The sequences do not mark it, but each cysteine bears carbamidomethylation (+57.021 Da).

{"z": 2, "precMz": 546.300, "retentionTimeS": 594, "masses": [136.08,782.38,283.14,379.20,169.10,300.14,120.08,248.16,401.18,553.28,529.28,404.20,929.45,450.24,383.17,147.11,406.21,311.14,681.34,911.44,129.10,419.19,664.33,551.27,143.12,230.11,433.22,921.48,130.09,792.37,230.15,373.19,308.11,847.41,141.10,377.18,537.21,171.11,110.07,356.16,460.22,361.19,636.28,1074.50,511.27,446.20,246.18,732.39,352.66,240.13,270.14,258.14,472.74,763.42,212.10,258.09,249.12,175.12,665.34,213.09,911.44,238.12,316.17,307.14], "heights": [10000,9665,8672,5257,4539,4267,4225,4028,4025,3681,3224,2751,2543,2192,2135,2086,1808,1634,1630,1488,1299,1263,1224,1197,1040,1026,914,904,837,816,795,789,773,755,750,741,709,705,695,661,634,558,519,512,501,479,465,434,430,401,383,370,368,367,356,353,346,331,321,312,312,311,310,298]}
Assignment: VASAVLFPCK, very likely, 90%
Chemical formula: C50H82N12O13S
Monoisotopic mass: 1090.5845 Da
Explained intensity: 16%
Cleavages seen: 7 of 9
Observed mass: 1090.585 Da
Order not fixed by the main ion series: V1-A2, V5-L6
Labelled peaks: 120.08 (imm F), 129.10 (y1-18), 130.09 (y1-17), 143.12 (a2), 147.11 (y1), 171.11 (b2), 230.15 (a3), 240.13 (b3-18), 258.14 (b3), 307.14 (y2), 404.20 (y3), 551.27 (y4), 763.42 (y6), 921.48 (y8)
Likely also present: YFTQFCVK, charge 2, m/z 546.76; its peaks: 246.18 (y2), 311.14 (b2), 406.21 (y3), 553.28 (y4), 681.34 (y5), 782.38 (y6), 929.45 (y7)

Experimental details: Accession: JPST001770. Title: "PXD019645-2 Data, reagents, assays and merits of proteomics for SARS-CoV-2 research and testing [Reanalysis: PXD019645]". Enzymatic digestion was performed using trypsin. The experiment used Orbitrap Fusion Lumos as its mass spectrometer.